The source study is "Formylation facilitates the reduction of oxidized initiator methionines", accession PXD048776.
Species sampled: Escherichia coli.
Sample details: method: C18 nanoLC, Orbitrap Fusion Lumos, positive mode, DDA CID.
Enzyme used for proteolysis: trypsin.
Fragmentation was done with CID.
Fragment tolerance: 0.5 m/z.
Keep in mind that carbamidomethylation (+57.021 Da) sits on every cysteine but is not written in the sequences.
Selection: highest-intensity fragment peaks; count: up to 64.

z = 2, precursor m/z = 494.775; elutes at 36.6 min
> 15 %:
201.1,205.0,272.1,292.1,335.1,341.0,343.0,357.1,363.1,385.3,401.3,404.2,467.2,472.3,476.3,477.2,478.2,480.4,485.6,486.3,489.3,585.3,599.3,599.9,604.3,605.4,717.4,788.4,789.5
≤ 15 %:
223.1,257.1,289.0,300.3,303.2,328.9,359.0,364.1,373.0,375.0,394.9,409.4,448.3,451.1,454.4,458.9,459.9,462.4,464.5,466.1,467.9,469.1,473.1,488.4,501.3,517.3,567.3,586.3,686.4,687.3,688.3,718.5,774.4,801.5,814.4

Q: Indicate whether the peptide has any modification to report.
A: No modifications to list.

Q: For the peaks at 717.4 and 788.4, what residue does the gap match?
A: The gap is 71.0, which matches alanine (A), residue mass 71.0.

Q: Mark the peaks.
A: 303.2 = y2 +QR, 404.2 = y3 +T, 517.3 = y4 +L, 604.3 = y5 +S, 717.4 = y6 +I, 788.4 = y7 +A, 394.9 = y7++, 201.1 = b2 +AE, 272.1 = b3 +A, 385.3 = b4 +I, 472.3 = b5 +S, 585.3 = b6 +L, 686.4 = b7 +T, 814.4 = b8 +Q, 567.3 = b6-H2O, 485.6 = parent-H2O++, 605.4 = y5 13C, 718.5 = y6 13C, 789.5 = y7 13C

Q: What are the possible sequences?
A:
- AEAISLTQR, probability 99%

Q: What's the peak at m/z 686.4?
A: At m/z 686.4 the ion is b7, which denotes the first 7 residues (AEAISLT), charge 1+.